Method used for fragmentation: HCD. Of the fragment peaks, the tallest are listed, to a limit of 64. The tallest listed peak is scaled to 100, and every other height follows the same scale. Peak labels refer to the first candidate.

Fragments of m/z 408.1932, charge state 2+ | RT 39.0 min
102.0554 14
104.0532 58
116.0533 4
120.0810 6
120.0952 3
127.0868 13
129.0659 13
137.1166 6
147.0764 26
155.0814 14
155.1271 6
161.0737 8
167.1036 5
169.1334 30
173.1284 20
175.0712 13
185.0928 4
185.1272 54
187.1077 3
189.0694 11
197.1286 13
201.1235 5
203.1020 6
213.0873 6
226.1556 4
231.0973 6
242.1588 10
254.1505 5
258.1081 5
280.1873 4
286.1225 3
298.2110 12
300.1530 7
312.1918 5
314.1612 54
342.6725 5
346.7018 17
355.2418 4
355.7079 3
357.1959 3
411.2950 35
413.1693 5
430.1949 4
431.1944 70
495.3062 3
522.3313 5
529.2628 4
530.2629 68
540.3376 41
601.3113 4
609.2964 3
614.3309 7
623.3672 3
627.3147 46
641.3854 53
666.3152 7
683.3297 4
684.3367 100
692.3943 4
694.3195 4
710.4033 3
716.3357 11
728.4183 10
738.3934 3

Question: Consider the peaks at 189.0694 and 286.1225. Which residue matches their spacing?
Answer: Gap 97.0531: proline (P), residue mass 97.0528.

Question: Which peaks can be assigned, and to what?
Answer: 684.3367 (y7); 431.1944 (y4); 530.2629 (y5); 104.0532 (imm M); 627.3147 (y6); 189.0694 (b2); 161.0737 (a2); 300.1530 (y3); 203.1020 (y2); 254.1505 (internal-GPV); 185.0928 (y2-H2O); 286.1225 (b3)

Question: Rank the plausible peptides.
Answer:
#1 MGPVMPPS (almost certain)

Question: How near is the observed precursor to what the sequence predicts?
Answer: By calculation the m/z is 408.1931, which means an error of +0.1 ppm.

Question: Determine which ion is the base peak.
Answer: Peak at m/z 684.3367, assigned y7: the last 7 residues (GPVMPPS), charge 1+.

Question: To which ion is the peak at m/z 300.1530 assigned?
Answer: m/z 300.1530 is identified as y3, representing the last 3 residues (PPS), charge 1+.